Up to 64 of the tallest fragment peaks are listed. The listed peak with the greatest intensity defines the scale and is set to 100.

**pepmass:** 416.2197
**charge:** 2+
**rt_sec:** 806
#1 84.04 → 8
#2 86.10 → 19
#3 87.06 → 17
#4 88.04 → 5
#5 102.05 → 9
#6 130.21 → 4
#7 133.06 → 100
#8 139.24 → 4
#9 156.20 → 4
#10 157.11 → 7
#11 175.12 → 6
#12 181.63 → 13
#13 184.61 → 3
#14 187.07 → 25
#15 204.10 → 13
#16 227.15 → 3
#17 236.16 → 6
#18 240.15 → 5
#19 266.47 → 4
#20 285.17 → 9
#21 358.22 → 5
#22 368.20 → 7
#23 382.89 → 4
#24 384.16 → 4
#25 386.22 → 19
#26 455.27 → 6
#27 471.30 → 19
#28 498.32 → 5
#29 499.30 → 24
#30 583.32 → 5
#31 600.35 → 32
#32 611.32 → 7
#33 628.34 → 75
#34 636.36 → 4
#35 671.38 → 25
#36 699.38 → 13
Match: RQTIEAN
Assignment confidence: secure
Runners-up: none
Mods: none | Monoisotopic mass: 830.4246 Da | Precursor error: +0.3 ppm | Bonds covered: 5 of 6 | Protein's organism: Arabidopsis thaliana | Measured neutral mass: 830.425 Da | Specificity: one end was not made by the enzyme | Residues whose order the peaks leave open: R1-Q2
Annotated peaks: y1 at 133.06; y2 at 204.10; b2 at 285.17; b3 at 386.22; b4 at 499.30; b5 at 628.34; b6 at 699.38; y2-17 at 187.07; b3-18 at 368.20; b5-17 at 611.32; a3 at 358.22; a4 at 471.30; a5 at 600.35; a6 at 671.38; E-18 immonium at 84.04; L/I immonium at 86.10; N immonium at 87.06; E immonium at 102.05

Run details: Sample organism: Arabidopsis thaliana. Recorded for this sample: genotype: DCS1 overexpression (YFP tag); treatment: immunoprecipitation bait DCS1 (YFP tag). The proteins underwent trypsin digestion. Tandem mass spectra were obtained on Orbitrap Fusion by means of HCD fragmentation.